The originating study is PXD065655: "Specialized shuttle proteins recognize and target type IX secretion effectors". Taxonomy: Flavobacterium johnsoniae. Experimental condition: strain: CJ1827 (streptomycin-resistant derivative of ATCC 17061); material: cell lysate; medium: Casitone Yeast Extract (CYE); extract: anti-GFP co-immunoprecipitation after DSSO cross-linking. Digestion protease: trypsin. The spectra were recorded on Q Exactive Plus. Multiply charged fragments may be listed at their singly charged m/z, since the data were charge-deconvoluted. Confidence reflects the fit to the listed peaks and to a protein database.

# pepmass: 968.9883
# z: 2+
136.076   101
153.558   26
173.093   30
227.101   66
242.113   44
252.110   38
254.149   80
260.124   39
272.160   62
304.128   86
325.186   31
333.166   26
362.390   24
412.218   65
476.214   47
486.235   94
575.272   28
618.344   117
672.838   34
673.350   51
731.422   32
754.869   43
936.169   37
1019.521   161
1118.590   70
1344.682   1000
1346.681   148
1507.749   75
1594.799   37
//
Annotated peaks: y5 = 618.34; y6 +I = 731.42; y9 +GC[+57.0215]A = 1019.52; y10 +V = 1118.59; y12 +PE = 1344.68; y12(2+) = 672.84; y13 +Y = 1507.75; y14 +S = 1594.80; b3 +AVT = 272.16; b3-18 = 254.15; b4-18 = 325.19; b5-18 = 412.22; b6-18 = 575.27; TA internal = 173.09; PE internal = 227.10; TAS-18 internal = 242.11; TAS internal = 260.12; immonium Y = 136.08
Interpretation: AVTASYPEVGC[+57.0215]AITQELK (high)
Mods: carbamidomethylation on C11
Calculated mass: 1935.9612 Da
Precursor mass error: +0.4 ppm
Bond coverage: 8 of 17